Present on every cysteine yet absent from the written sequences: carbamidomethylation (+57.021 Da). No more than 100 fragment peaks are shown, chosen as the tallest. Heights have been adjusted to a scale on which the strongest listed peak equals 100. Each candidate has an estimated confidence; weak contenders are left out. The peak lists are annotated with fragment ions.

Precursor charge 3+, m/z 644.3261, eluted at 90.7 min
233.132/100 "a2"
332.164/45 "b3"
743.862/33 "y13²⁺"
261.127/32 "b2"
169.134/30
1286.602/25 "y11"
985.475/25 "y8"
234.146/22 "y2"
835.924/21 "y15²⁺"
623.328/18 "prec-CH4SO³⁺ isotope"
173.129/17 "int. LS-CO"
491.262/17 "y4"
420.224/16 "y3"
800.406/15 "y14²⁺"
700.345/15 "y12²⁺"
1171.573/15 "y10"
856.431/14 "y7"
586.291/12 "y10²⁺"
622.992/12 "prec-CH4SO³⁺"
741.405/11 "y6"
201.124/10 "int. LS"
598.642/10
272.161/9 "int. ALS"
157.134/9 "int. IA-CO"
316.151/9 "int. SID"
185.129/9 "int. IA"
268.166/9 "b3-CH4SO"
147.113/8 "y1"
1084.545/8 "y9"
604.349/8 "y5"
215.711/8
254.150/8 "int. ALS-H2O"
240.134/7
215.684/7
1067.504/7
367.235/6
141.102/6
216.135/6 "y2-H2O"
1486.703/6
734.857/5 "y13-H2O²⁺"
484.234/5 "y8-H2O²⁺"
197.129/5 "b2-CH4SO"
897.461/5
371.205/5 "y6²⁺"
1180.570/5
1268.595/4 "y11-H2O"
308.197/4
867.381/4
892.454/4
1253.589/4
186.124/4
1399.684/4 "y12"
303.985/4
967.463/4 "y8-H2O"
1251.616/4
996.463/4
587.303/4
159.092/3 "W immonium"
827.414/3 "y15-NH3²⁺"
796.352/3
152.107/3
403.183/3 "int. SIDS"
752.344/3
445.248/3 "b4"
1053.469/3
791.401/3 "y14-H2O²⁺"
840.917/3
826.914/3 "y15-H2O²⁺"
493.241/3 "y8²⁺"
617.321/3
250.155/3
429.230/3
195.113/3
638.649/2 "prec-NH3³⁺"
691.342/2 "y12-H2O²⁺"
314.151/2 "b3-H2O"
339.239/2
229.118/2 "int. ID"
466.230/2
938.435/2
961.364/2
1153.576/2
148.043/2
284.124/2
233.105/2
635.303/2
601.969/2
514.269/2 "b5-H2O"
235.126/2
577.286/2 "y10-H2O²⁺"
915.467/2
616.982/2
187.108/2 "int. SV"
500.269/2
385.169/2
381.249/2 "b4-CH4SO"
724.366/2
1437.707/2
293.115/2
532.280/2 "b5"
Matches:
* M(ox)IALSIDSVEDHLAWSK | 99%
Modifications: oxidation on M1; Intensity explained: 76%; Observed mass: 1929.956 Da; Order not shown by the fragments: M1-I2

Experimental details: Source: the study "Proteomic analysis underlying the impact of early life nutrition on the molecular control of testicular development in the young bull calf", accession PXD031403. The sample analysed here came from Bos taurus. Experimental condition: material: testes parenchyma. Enzyme: trypsin. Mass spectrometer: Q Exactive. Fragmentation method: HCD.